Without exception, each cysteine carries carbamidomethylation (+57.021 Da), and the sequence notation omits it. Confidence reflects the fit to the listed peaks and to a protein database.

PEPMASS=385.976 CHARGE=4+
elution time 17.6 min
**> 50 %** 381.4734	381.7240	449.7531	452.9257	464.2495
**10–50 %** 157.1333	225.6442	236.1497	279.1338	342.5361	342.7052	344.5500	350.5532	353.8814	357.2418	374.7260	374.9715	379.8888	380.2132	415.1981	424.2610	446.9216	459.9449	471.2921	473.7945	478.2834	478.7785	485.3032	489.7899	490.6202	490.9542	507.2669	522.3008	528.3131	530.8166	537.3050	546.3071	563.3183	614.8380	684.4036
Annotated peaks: 157.1333 -> a2, 225.6442 -> b4++, 279.1338 -> y2, 381.4734 -> prec-H2O++++, 381.7240 -> prec-NH3++++, 452.9257 -> y12+++, 464.2495 -> y4, 489.7899 -> b9++, 490.6202 -> y13+++, 490.9542 -> y13+++ iso1, 537.3050 -> y10-H2O++, 546.3071 -> y10++, 563.3183 -> y5, 614.8380 -> y11++
First choice: ALKHEGKLTVGKPY 99%
PTMs: none | Chemical formula: C71H117N19O19 | Intensity explained: 44% | Backbone bonds with an ion: 7 of 13 | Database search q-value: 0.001 | Organism: Chlamydomonas reinhardtii | Measured neutral mass: 1539.875 Da | Order not shown by the fragments: E5-T9, G11-K12, P13-Y14

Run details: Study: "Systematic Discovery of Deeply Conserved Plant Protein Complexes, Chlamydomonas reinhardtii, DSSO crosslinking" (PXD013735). The sample was sourced from Chlamydomonas reinhardtii. Sample details: run type: fraction series; strain: UTEX 90; material: whole-cell native extract; treatment: DSSO crosslinking (0.5 mM, 1 hour); extract: size exclusion chromatography fraction of native extract; fraction: SEC fraction 15. Peptides were generated by digestion with chymotrypsin. Instrument and fragmentation method: Orbitrap Fusion Lumos, CID.